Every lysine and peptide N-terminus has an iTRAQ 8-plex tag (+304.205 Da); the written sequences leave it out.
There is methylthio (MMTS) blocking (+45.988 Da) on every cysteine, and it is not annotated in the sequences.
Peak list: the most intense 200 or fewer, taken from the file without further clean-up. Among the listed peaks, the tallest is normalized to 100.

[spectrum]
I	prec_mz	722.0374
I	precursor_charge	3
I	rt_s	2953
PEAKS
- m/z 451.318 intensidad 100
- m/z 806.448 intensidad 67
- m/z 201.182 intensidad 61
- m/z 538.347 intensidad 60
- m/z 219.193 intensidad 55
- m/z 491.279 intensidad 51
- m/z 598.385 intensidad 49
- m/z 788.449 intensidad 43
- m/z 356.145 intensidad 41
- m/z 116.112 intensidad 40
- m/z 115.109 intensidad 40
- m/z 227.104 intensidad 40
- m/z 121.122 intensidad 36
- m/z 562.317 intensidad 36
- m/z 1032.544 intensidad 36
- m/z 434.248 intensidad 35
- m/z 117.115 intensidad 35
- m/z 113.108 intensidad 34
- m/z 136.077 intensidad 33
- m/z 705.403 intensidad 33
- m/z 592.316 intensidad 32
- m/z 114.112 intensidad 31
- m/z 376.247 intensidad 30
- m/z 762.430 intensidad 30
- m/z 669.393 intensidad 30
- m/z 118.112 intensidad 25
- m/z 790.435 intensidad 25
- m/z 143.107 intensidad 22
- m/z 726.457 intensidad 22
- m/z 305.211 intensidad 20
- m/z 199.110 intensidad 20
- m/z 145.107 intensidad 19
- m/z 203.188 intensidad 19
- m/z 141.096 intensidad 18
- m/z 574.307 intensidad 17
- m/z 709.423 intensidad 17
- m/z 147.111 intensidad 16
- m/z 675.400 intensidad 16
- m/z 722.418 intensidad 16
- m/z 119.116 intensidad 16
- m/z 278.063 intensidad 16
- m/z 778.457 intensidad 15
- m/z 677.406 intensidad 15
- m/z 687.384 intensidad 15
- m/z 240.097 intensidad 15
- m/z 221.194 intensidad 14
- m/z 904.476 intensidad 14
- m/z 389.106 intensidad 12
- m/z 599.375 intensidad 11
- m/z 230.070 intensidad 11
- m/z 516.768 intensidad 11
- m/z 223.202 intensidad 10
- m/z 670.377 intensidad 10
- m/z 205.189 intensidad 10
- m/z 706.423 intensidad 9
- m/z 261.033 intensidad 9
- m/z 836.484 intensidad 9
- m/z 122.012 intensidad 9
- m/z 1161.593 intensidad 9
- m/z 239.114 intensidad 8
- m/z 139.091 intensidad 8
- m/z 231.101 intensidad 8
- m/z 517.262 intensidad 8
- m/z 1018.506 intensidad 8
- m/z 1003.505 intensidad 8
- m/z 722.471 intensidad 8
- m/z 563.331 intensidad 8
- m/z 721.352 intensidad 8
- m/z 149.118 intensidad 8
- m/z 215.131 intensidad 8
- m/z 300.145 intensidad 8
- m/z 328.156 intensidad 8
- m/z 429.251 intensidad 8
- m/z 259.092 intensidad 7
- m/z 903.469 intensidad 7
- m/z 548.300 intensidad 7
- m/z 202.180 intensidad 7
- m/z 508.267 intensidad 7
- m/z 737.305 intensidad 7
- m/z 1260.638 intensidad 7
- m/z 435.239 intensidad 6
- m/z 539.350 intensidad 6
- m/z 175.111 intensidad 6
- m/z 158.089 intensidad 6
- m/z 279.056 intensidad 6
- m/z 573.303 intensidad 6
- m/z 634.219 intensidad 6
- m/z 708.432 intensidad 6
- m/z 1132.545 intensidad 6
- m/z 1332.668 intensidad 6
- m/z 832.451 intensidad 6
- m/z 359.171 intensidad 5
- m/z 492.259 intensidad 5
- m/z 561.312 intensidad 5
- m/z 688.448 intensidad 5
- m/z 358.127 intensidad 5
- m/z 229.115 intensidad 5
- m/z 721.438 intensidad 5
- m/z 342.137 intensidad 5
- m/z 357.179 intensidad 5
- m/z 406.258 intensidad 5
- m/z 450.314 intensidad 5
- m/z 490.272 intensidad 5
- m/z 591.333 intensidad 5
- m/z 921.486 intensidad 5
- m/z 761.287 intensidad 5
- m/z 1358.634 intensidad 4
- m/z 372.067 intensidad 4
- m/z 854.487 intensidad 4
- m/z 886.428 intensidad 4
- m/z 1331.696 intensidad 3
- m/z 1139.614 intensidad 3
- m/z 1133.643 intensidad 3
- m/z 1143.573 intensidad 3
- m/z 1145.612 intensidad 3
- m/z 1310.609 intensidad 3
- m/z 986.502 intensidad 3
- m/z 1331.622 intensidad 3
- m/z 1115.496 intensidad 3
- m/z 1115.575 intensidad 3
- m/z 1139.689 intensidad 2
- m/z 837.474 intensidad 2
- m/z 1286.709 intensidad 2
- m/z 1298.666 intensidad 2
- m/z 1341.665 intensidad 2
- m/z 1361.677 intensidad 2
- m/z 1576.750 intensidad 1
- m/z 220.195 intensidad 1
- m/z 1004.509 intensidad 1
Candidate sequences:
- ADTLTPEECQQFK, 99%
Modifications: only the fixed ones
Molecular formula: C79[13C]14H150N22[15N]2O30S2
Calculated monoisotopic mass: 2163.0802 Da
Precursor mass error: +4.7 ppm
Matched intensity: 46%
Cleavages seen: 11 of 12
Protein match: Septin-7 (SEPTIN7, Q16181)
Residues: 196-208
Measured neutral mass: 2163.090 Da
Fragment matches: 113.108: reporter ion; 114.112: reporter ion; 115.109: reporter ion; 116.112: reporter ion; 117.115: reporter ion; 118.112: reporter ion; 119.116: reporter ion; 121.122: reporter ion; 305.211: intact tag; 356.145: PEE internal; 376.247: b1; 451.318: y1; 491.279: b2; 574.307: b3-H2O; 592.316: b3; 598.385: y2; 687.384: b4-H2O; 705.403: b4; 708.432: y3-H2O; 709.423: y3-NH3; 726.457: y3; 778.457: a5; 788.449: b5-H2O; 806.448: b5; 837.474: y4-NH3; 854.487: y4; 886.428: y12-NH3²⁺; 1003.505: y5; 1004.509: y5 isotope; 1032.544: b7; 1115.496: y6-NH3; 1132.545: y6; 1143.573: b8-H2O; 1161.593: b8; 1310.609: b9; 1358.634: y8

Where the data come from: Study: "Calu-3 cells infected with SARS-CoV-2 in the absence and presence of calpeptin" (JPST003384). organism=Homo sapiens. Recorded for this sample: strain: Calu-3; material: cells. Peptides were produced with trypsin as the protease. The experiment used TripleTOF 5600 as its mass spectrometer.